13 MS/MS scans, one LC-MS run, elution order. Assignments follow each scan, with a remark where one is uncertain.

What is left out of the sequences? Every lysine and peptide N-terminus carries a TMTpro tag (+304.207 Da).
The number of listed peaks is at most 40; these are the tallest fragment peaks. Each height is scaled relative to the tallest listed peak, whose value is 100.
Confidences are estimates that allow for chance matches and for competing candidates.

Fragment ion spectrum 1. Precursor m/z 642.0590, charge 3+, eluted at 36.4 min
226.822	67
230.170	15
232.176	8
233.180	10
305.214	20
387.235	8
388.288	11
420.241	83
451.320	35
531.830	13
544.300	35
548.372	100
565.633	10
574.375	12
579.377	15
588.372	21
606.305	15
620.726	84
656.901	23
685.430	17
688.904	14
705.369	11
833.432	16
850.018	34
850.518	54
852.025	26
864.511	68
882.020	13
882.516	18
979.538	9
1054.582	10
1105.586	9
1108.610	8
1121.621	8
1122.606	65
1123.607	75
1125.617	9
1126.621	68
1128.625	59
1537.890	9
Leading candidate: M(ox)KQNLHPK
Assignment confidence: low, 60%
Could also be: M(ox)KQNIHPK [very low, 30%]
Marked peaks (top candidate): whole tag 305.214, y1 451.320, y2 548.372, precursor-CH4SO 3+ 620.726, y3 685.430, b6 2+ 688.904

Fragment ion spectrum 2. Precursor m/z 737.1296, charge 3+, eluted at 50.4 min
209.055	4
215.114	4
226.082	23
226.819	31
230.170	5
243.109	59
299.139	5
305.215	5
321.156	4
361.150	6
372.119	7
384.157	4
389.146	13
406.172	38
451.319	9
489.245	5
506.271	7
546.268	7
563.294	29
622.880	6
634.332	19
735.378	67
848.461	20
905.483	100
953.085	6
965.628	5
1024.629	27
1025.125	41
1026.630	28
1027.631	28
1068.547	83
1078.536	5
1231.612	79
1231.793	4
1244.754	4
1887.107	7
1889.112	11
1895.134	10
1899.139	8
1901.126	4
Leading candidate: KIDTMKEK
Assignment confidence: high, 90%
Matched intensity: 3%
Marked peaks: whole tag 305.215, y1 451.319, y5 2+ 622.880, b3 965.628, y5 1244.754

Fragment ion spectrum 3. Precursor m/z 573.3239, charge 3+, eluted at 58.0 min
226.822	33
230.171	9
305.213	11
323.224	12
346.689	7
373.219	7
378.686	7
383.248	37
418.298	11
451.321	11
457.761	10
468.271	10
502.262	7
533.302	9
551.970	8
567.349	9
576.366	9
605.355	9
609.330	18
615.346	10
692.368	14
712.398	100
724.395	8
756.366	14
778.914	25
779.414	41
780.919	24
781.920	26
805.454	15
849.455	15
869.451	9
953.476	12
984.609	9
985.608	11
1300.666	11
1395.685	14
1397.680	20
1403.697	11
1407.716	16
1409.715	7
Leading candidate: ISAMMDTGKR
Assignment confidence: high, 90%
Matched intensity: 14%
Marked peaks: whole tag 305.213, y4 2+ 383.248, b1 418.298, b3 576.366, b6 953.476, y9 1300.666

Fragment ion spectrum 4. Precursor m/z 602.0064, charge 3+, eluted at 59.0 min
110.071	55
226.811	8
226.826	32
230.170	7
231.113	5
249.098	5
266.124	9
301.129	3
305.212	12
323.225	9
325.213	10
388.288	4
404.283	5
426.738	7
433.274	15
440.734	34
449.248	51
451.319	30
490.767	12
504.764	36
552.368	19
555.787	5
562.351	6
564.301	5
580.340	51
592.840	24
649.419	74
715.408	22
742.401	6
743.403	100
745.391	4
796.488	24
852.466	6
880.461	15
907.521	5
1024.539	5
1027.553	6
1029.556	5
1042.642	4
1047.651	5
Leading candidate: GAFYHQFPTK
Assignment confidence: very high, 99%
Matched intensity: 70%
Marked peaks: Imm-H 110.071, int(HQ) 266.124, int(YH) 301.129, whole tag 305.212, y3 2+ 325.213, b2 433.274, b5 2+ 440.734, y1 451.319, b6 2+ 504.764, y2 552.368, b3 580.340, y3 649.419, a4 715.408, b4 743.403, y4 796.488, a5 852.466, b5 880.461, y5-NH3 907.521

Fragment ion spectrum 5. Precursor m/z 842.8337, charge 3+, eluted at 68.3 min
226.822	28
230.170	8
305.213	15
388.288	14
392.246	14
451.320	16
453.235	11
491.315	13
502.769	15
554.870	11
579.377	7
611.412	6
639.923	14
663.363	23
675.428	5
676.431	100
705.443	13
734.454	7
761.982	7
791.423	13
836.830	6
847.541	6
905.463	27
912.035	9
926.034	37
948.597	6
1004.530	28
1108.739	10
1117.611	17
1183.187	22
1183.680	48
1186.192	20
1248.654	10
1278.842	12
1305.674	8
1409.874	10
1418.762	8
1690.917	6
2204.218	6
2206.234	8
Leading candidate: SVGDQNVIMGLKPQK
Assignment confidence: low, 60%
Could also be: SVGDQNVIMGIKPQK [very low, 35%]
Marked peaks (top candidate): whole tag 305.213, b1 392.246, y1 451.320, b2 491.315, y4 2+ 554.870, y2 579.377, y5 2+ 611.412, y6 2+ 639.923, b4 663.363, y3 676.431, y7 2+ 705.443, int(MGLK) 734.454, y8 2+ 761.982, b5 791.423, precursor-H2O 3+ 836.830, b6 905.463, b12 2+ 926.034, b7 1004.530, y4 1108.739, b8 1117.611, b9 1248.654, y6 1278.842, b10 1305.674, y7 1409.874, b11 1418.762

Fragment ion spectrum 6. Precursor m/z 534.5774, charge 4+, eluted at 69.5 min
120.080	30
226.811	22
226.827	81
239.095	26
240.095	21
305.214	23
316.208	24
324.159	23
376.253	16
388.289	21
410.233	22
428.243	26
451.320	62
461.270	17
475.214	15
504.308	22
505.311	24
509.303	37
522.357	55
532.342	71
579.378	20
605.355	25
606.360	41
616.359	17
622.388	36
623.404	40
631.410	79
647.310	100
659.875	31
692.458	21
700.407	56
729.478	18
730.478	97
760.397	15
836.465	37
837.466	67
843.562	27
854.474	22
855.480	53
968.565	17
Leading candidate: FGLTEKDLTAK
Assignment confidence: very high, 99%
Matched intensity: 25%
Marked peaks: Imm-F 120.080, whole tag 305.214, y1 451.320, y8 3+ 505.311, b2 509.303, y2 522.357, b3 622.388, y3 623.404, b7 2+ 700.407

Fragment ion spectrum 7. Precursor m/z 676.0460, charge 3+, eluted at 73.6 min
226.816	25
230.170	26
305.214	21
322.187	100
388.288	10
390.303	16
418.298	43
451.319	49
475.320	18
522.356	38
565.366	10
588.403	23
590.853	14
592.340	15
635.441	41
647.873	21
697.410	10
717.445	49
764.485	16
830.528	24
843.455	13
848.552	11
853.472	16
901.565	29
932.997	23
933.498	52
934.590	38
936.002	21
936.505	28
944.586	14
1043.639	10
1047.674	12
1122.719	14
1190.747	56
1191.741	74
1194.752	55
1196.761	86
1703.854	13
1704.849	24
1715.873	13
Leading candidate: LFYDTVKGGDFR
Assignment confidence: high, 90%
Matched intensity: 19%
Marked peaks: whole tag 305.214, y2 322.187, a1 390.303, b1 418.298, b2 565.366, y8 2+ 592.340, b4 843.455
Likely co-fragmented peptide: AVLEVAGVHNVLAK (3+), giving y1 451.319, b2 475.320, y2 522.356, b3 588.403, y3 635.441, b4 717.445, y5 848.552, b8 1043.639

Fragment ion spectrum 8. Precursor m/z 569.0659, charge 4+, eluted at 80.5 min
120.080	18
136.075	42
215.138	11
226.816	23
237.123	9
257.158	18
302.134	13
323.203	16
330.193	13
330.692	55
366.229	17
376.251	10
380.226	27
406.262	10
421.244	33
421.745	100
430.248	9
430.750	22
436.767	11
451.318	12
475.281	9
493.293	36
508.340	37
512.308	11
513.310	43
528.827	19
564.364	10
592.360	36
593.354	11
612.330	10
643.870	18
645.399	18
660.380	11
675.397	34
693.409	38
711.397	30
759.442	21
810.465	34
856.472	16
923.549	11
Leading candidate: TSVTYMTEAILNHGK
Assignment confidence: very high, 99%
Matched intensity: 47%
Marked peaks: Imm-Y 136.075, int(TEA) 302.134, y3 2+ 323.203, y4 2+ 380.226, b1 406.262, y5 2+ 436.767, y1 451.318, b2-H2O 475.281, b2 493.293, y2 508.340, y7 2+ 528.827, a3 564.364, b3 592.360, y8 2+ 593.354, y9 2+ 643.870, y3 645.399, b4-H2O 675.397, b4 693.409, y4 759.442, b5 856.472

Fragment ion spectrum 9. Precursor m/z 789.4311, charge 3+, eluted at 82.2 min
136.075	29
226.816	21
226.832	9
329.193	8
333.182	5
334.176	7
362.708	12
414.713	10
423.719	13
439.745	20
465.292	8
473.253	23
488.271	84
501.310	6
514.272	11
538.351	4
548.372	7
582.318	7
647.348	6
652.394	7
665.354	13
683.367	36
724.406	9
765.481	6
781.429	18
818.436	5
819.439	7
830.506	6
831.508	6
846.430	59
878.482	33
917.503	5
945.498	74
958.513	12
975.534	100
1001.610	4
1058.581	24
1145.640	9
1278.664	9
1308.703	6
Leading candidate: YNTYVIYGLPPGPIANPGR
Assignment confidence: very high, 99%
Matched intensity: 80%
Marked peaks: Imm-Y 136.075, y3 329.193, int(IYG) 334.176, y7 2+ 362.708, y9 2+ 439.745, y10 2+ 488.271, y5 514.272, b2 582.318, b3-H2O 665.354, b3 683.367, y7 724.406, y8 781.429, a4 818.436, b4 846.430, y9 878.482, a5 917.503, b5 945.498, y10-NH3 958.513, y10 975.534, b6 1058.581, y12 1145.640, b8 1278.664, y13 1308.703

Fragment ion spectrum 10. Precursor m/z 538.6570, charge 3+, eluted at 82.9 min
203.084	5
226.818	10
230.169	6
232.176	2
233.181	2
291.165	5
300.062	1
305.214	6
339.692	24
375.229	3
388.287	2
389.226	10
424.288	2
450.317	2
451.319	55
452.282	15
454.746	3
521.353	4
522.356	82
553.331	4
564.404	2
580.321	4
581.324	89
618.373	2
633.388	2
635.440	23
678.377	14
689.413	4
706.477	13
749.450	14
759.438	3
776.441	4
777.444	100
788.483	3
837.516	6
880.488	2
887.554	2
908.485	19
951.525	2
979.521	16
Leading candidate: FEPVMALAK
Assignment confidence: very high, 99%
Matched intensity: 83%
Marked peaks: int(MA) 203.084, whole tag 305.214, a1 424.288, y1 451.319, b1 452.282, y2 522.356, a2 553.331, b2 581.324, y3 635.440, b3 678.377, y4 706.477, a4 749.450, b4-H2O 759.438, b4 777.444, y5 837.516, a5 880.488, b5 908.485, a6 951.525, b6 979.521

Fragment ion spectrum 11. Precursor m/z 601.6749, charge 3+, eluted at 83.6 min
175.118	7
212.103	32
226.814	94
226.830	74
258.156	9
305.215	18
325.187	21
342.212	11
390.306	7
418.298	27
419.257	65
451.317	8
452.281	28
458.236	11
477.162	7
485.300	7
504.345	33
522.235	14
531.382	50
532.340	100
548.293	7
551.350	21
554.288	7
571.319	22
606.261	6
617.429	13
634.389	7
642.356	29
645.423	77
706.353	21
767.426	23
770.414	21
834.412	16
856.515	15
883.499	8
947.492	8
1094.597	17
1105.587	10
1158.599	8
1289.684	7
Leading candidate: NIIPNLQALAEM(ox)R
Assignment confidence: very high, 99%
Matched intensity: 55%
Marked peaks: y1 175.118, y2-CH4SO 258.156, whole tag 305.215, int(IPN) 325.187, b1 419.257, y4-CH4SO 458.236, a2 504.345, y4 522.235, b2 532.340, y5-CH4SO 571.319, a3 617.429, y6-CH4SO 642.356, b3 645.423, y6 706.353, y7-CH4SO 770.414, y7 834.412, b5 856.515, y8-CH4SO 883.499, y8 947.492, y10-CH4SO 1094.597, y10 1158.599

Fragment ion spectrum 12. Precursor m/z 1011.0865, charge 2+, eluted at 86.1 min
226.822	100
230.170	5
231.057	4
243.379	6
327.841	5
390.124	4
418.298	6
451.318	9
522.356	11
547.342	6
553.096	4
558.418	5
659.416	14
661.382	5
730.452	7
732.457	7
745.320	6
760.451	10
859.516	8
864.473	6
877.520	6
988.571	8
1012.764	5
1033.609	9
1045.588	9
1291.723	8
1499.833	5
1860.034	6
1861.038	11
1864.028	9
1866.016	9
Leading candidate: LENVVEGVFAHAK
Assignment confidence: very high, 99%
Matched intensity: 41%
Marked peaks: b1 418.298, y1 451.318, y2 522.356, b2 547.342, y3 659.416, b3 661.382, y4 730.452, a4 732.457, b4 760.451, b5 859.516, y5 877.520, b6 988.571, y7 1033.609, b7 1045.588, b9 1291.723, b11 1499.833

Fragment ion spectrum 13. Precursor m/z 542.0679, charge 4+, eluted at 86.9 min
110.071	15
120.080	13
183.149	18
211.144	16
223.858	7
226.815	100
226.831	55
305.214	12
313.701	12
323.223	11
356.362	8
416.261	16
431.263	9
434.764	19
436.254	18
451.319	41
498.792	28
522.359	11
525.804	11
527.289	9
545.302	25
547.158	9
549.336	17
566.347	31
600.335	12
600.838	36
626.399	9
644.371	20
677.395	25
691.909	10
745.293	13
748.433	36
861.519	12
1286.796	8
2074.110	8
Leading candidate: MLQALPLIESGAADK
Assignment confidence: very high, 99%
Matched intensity: 27%
Marked peaks: whole tag 305.214, b1 436.254, y1 451.319, b2 549.336, y2 566.347, b3 677.395, b4 748.433, b5 861.519

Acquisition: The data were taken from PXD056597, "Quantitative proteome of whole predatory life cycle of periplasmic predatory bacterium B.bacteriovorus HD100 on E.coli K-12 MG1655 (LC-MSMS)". The sample material stems from Bdellovibrio bacteriovorus HD100. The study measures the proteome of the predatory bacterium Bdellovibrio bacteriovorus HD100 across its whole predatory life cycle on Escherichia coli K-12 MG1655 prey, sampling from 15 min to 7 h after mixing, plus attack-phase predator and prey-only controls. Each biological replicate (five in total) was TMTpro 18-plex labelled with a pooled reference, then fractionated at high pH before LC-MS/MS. Recorded for this sample: strain: HD100 and K-12 MG1655; material: cell pellet; genotype: wild type; medium: Ca/HEPES buffer. Digestion protease: trypsin. Acquisition instrument: Orbitrap Fusion Lumos.